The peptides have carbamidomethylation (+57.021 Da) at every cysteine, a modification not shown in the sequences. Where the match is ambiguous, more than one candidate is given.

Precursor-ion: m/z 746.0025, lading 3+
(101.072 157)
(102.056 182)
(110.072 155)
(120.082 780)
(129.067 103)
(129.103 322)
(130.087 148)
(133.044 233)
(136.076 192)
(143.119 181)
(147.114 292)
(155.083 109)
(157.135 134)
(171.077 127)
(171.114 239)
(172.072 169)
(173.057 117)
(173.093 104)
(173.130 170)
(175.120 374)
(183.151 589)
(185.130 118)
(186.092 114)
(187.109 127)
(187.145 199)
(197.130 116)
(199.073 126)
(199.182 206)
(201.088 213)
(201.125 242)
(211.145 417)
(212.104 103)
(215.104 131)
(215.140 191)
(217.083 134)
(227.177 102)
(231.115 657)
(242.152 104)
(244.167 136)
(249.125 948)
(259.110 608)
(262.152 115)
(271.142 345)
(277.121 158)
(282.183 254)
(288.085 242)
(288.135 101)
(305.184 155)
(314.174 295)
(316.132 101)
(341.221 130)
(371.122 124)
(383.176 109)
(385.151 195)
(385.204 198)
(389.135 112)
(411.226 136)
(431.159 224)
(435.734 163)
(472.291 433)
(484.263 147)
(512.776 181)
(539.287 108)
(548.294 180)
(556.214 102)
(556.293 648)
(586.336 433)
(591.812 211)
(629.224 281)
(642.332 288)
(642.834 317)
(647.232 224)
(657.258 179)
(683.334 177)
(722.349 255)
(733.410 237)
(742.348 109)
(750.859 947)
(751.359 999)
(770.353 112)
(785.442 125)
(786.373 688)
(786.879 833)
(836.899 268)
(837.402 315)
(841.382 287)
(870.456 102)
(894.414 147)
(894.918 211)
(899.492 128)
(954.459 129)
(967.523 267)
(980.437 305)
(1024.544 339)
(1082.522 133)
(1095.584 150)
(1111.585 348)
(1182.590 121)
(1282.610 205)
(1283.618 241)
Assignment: EFGDN[+0.9840]TAGCTSAGPHFNPLSR
P(correct): 0.99
Mods: deamidation on N5 | Chemical formula: C94H138N28O34S | Theoretical neutral mass: 2234.9651 Da | Error: +9.2 ppm | Precursor neutral mass: 2234.986 Da
Annotation:
102.056	a1
110.072	immonium H
120.082	immonium F
133.044	immonium C(cam)
175.120	y1
249.125	a2
259.110	b2-H2O
262.152	y2
277.121	b2
288.085	internal GDN[+0.9840]
316.132	b3-H2O
389.135	internal GDN[+0.9840]T
431.159	b4-H2O
435.734	y7^2+
472.291	y4
484.263	y8^2+
512.776	y9^2+
539.287	y10-H2O^2+
548.294	y10^2+
586.336	y5
591.812	y11^2+
642.332	y12^2+
642.834	y12^2+ iso1
647.232	b6-H2O
722.349	y13^2+
733.410	y6
742.348	y14-NH3^2+
750.859	y14^2+
751.359	y14^2+ iso1
786.373	y15^2+
786.879	y15^2+ iso1
836.899	y16^2+
837.402	y16^2+ iso1
870.456	y7
894.414	y17^2+
894.918	y17^2+ iso1
967.523	y8
980.437	y19^2+
1024.544	y9
1095.584	y10
1182.590	y11

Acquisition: The sample was obtained from Homo sapiens. Peptides were fragmented with HCD.